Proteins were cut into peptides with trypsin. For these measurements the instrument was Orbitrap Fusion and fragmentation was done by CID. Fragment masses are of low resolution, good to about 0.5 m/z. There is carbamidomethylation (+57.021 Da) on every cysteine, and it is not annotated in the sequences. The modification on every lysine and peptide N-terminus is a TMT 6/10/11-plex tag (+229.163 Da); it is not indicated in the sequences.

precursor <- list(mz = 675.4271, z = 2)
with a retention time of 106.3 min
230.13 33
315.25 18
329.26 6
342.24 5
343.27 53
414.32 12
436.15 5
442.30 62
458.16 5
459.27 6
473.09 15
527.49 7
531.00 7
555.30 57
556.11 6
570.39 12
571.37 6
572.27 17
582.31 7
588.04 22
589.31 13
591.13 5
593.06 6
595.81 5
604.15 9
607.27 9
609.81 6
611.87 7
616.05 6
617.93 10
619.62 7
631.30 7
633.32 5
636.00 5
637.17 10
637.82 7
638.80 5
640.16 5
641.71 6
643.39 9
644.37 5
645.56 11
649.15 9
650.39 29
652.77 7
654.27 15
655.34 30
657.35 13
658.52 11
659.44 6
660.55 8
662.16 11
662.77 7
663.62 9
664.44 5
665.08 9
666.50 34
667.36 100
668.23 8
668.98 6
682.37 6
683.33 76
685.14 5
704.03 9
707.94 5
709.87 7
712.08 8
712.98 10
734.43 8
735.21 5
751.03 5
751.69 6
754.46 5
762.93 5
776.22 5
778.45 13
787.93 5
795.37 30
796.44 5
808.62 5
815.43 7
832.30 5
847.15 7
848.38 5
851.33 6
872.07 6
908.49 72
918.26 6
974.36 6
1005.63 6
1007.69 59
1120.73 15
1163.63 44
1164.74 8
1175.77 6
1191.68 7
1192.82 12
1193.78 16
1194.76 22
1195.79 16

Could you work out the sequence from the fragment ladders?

The precursor at m/z 675.4271, charge 2+, has a neutral mass of 1348.840 Da.

y series, C-terminal end first, starting from the mass of water plus a proton (19.018):
y(n) 473.09: +454.07 = tentatively K(+229.16) + P, order unknown
y(n) 570.39: +97.30 = P
y(n) 667.36: +96.97 = P
y(n) 795.37: +128.01 = Q
y(n) 908.49: +113.12 = L/I
y(n) 1007.69: +99.20 = V
MH+ exceeds the last y ion by 342.16, corresponding to L/I with the terminal +229.16

b ladder (N-terminus first), start = proton (1.007):
b1 343.27: +342.26 = L/I with the terminal +229.16
b2 442.30: +99.03 = V
b3 555.30: +113.00 = L/I
b4 683.33: +128.03 = Q
b(n) 1005.63: +322.30 = a stretch that the mass alone does not identify
b(n) 1175.77: +170.14 = tentatively A + V, or G + L/I, order unknown
Gap from the last b ion to MH+ - H2O: 156.07 = R

b 1005.63 plus y 473.09 differs from the neutral mass plus two protons by 127.87 = Q

Together the steps give LVLQPPQ[gap 170.14]R, with each open stretch written as its mass. Mass does not tell L from I, so L stands for either.

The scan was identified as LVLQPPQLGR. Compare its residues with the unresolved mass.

- LG: calculated 170.106, observed 170.14
Whole peptide: calculated 1348.839 Da, measured 1348.840.

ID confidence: 99%
Labelled peaks:
a1	315.25
b1	343.27
a2	414.32
b2	442.30
y4	473.09
a3	527.49
b3	555.30
b3+i	556.11
y5	570.39
y5+i	571.37
y6-NH3	650.39
a4	655.34
parent-H2O^2	666.50
y6	667.36
y6+i	668.23
b4	683.33
y7-NH3	778.45
y7	795.37
y7+i	796.44
y8	908.49
b7	1005.63
y9	1007.69
b9	1175.77